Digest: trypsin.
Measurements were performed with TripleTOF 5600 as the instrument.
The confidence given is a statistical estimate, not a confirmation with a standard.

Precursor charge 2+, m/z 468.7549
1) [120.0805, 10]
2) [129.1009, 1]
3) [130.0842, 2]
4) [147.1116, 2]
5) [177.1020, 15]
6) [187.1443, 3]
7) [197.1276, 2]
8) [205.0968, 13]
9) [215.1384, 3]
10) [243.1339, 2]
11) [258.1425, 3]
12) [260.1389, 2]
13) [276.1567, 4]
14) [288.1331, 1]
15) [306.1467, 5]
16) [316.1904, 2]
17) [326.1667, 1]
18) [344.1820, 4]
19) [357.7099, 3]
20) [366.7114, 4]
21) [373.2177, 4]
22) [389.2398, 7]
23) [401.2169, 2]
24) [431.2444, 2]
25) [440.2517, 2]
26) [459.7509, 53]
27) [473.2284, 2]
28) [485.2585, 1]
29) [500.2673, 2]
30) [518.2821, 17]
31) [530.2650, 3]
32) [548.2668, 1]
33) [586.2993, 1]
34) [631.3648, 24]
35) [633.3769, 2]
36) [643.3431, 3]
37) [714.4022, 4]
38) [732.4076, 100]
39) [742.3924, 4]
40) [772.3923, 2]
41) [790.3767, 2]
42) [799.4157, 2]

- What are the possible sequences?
  GFTLEIEK
Est. probability: 99%

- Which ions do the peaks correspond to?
  y6 (732.4076), precursor-H2O(2+) (459.7509), y5 (631.3648), y4 (518.2821), a2 (177.1020), b2 (205.0968), F immonium (120.0805), y3 (389.2398), b3 (306.1467), y6-H2O (714.4022), y6(2+) (366.7114), y2 (276.1567), internal TLE (344.1820), y2-H2O (258.1425), y6-H2O(2+) (357.7099), internal TL (215.1384), b5-H2O (530.2650), b6-H2O (643.3431), internal TL-CO (187.1443), y4-H2O (500.2673), y7(2+) (440.2517), b4-H2O (401.2169), y1 (147.1116), y5(2+) (316.1904), b7-H2O (772.3923), y7-H2O(2+) (431.2444), internal TL-H2O (197.1276), internal LE (243.1339), y1-NH3 (130.0842), b3-H2O (288.1331), internal LEIE (485.2585), b5 (548.2668), y1-H2O (129.1009)

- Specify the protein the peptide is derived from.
  Sperm equatorial segment protein 1 (SPESP1, A0A8D1HK53), residues 105 to 112; it is shared, with other genes numbering 1.

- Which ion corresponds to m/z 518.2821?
  m/z 518.2821 is y4: the last 4 residues (EIEK), charge 1+.